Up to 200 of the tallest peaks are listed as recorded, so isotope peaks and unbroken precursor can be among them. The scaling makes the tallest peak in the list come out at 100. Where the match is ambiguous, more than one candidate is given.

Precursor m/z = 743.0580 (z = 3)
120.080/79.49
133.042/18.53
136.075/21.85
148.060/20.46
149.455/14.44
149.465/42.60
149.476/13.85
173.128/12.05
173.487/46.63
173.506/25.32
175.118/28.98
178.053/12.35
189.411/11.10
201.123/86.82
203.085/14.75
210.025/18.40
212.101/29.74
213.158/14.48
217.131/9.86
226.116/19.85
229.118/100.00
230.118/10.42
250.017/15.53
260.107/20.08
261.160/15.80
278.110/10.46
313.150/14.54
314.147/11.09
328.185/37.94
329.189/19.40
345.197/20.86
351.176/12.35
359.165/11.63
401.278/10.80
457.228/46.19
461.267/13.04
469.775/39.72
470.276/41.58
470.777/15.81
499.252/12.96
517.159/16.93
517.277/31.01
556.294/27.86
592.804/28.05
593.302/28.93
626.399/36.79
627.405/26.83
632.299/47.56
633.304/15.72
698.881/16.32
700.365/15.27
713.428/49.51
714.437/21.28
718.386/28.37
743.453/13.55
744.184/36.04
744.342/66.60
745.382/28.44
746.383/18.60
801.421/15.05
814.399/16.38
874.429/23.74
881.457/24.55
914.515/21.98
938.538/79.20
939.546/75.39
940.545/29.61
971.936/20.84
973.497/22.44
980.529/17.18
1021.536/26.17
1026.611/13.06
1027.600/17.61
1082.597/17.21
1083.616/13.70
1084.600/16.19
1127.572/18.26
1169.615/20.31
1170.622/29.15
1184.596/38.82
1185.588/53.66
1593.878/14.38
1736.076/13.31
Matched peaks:
| m/z | ion |
|---|---|
| 175.118 | y1 |
| 401.278 | y3 |
| 626.399 | y5 |
| 713.428 | y6 |
| 938.538 | y8 |
| 469.775 | y8++ |
| 1082.597 | y10 |
| 1169.615 | y11 |
| 203.085 | b2 |
| 260.107 | b3 |
| 700.365 | b7 |
| 814.399 | b8 |
| 461.267 | y8-NH3++ |
| 1127.572 | b11-H2O |
| 1184.596 | b12-H2O |
| 313.150 | internal SPQ |
| 328.185 | internal LDV |
| 120.080 | imm. F |
| 329.189 | internal LDV iso1 |
| 470.276 | y8++ iso1 |
| 470.777 | y8++ iso2 |
| 627.405 | y5 iso1 |
| 714.437 | y6 iso1 |
| 939.546 | y8 iso1 |
| 940.545 | y8 iso2 |
| 1170.622 | y11 iso1 |
Potential peptides:
1. MAGILDVNPFSGSPQSPQLIR: secure
Modified residues: none | Calculated monoisotopic mass: 2226.1467 Da | Error: +2.5 ppm | Cleavages seen: 11 of 20 | Protein match: Nucleoporin NDC1 (Ndc1, Q8VCB1) | Location: 458-478

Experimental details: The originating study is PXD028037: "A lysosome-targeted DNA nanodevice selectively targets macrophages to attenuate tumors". Sample origin: Mus musculus. Enzyme used for proteolysis: trypsin. Fragmentation: HCD; instrument: Orbitrap Fusion Lumos.